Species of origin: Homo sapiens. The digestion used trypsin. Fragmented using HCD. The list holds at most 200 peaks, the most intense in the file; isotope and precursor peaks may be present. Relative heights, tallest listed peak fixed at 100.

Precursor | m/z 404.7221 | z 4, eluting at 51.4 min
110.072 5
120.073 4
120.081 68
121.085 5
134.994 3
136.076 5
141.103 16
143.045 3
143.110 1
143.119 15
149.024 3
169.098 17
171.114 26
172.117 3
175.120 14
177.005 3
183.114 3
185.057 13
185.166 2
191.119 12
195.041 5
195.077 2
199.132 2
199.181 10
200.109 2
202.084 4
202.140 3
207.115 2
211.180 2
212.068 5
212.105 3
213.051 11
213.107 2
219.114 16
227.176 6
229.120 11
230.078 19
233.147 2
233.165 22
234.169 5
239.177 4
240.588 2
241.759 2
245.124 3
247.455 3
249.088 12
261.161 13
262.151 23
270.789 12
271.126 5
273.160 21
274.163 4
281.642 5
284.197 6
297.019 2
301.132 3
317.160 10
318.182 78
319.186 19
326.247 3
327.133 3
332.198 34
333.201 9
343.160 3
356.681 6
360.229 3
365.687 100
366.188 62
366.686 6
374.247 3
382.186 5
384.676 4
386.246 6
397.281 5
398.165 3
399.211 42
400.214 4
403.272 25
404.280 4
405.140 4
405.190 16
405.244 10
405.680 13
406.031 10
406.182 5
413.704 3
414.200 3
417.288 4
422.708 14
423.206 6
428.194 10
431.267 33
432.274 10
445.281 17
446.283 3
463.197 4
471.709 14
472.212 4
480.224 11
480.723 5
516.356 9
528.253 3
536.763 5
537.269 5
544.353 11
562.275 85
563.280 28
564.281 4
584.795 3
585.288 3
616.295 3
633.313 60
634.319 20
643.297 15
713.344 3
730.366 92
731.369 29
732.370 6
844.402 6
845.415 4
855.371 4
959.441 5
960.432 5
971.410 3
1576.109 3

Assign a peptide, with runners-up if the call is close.
VAFLLLDNPAYHSR, probability 0.99

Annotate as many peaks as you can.
365.687 → y(6)(2+)
730.366 → y(6)
562.275 → y(4)
318.182 → b(3)
120.081 → imm. F
366.188 → y(6)(2+) 13C
633.313 → y(5)
399.211 → y(3)
332.198 → int. AFL
431.267 → b(4)
731.369 → y(6) 13C
563.280 → y(4) 13C
171.114 → b(2)
403.272 → a(4)
262.151 → y(2)
233.165 → int. FL-CO
634.319 → y(5) 13C
319.186 → b(3) 13C
230.078 → int. DN
445.281 → int. AFLL
169.098 → int. PA
141.103 → int. PA-CO
219.114 → int. AF
143.119 → a(2)
471.709 → y(8)-NH3(2+)
175.120 → y(1)
422.708 → y(7)(2+)
261.161 → int. FL
191.119 → int. AF-CO
544.353 → b(5)
229.120 → int. LD
480.224 → y(8)(2+)
432.274 → b(4) 13C
199.181 → int. LL-CO
317.160 → y(5)(2+)
333.201 → int. AFL 13C
516.356 → a(5)
227.176 → int. LL
423.206 → y(7)(2+) 13C
844.402 → y(7)
356.681 → y(6)-H2O(2+)
366.686 → y(6)(2+) 13C2
732.370 → y(6) 13C2
121.085 → imm. F 13C
480.723 → y(8)(2+) 13C
382.186 → y(3)-NH3
110.072 → imm. H
281.642 → y(4)(2+)
959.441 → y(8)
537.269 → y(9)(2+) 13C
536.763 → y(9)(2+)
136.076 → imm. Y
234.169 → int. FL-CO 13C
400.214 → y(3) 13C
202.084 → int. DN-CO
472.212 → y(8)-NH3(2+) 13C
564.281 → y(4) 13C2
584.795 → y(10)-NH3(2+)
713.344 → y(6)-NH3
413.704 → y(7)-H2O(2+)
446.283 → int. AFLL 13C
245.124 → y(2)-NH3
398.165 → int. DNPA
374.247 → int. FLL
212.105 → int. NP
343.160 → int. LDN
301.132 → int. YH
528.253 → y(9)-NH3(2+)
172.117 → b(2) 13C
327.133 → int. DNP
200.109 → y(3)(2+)

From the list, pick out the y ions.
y1, y2, y3, y4, y5, y6, y7, y8 and y9.